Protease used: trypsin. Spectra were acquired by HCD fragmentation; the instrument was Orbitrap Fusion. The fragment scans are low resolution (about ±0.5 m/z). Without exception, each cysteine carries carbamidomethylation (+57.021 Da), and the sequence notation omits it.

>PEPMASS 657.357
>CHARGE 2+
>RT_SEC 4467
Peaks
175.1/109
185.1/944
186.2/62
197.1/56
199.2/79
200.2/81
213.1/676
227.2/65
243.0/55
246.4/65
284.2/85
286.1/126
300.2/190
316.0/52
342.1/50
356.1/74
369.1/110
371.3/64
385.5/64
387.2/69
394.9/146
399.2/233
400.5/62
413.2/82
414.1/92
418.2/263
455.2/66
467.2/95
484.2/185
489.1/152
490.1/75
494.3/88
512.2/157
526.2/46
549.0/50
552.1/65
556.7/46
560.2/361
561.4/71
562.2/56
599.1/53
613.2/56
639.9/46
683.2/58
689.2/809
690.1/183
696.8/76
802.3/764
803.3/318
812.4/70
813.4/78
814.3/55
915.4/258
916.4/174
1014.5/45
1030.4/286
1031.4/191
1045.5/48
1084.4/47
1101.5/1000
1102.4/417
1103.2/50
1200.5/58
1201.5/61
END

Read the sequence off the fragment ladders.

Precursor (2+) at m/z 657.357: neutral mass 1312.699 Da.

We read the y series from the C-terminus, starting from water plus a proton (19.018):
y1 175.1: +156.1 = R
y ion 418.2: +243.1 = a gap consistent with D + K/Q, or E + N, or G + W, or R + S
y ion 489.1: +70.9 = A
y ion 560.2: +71.1 = A
y ion 689.2: +129.0 = E
y ion 802.3: +113.1 = L/I
y ion 915.4: +113.1 = L/I
y ion 1030.4: +115.0 = D
y ion 1101.5: +71.1 = A
y ion 1200.5: +99.0 = V
Final y -> MH+: 113.2 = L/I

The b ladder begins at 1.007 (a proton) and is read from the N-terminus:
b2 213.1: +212.1 = a gap consistent with D + P, or L/I + V
b3 284.2: +71.1 = A
b4 399.2: +115.0 = D
b5 512.2: +113.0 = L/I

Result: LVADLLEAA[243.1]R, incomplete where a mass is shown. Mass does not tell L from I, so L stands for either.

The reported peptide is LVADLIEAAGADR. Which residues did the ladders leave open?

243.1 = GAD (calculated 243.086)
Its calculated mass is 1312.699 Da, and the precursor gives 1312.699.

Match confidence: secure
Assignments: y11+ at 1101.5, a2+ at 185.1, y7+ at 689.2, y8+ at 802.3, b2+ at 213.1, y11+ iso1 at 1102.4, y6+ at 560.2, y8+ iso1 at 803.3, y10+ at 1030.4, y4+ at 418.2, y9+ at 915.4, b4+ at 399.2, y10+ iso1 at 1031.4, a5+ at 484.2, y7+ iso1 at 690.1, y9+ iso1 at 916.4, b5+ at 512.2, y5+ at 489.1, y1+ at 175.1, b5-H2O+ at 494.3, b3+ at 284.2, y6+ iso1 at 561.4, a4+ at 371.3, y12+ at 1200.5, y11-NH3+ at 1084.4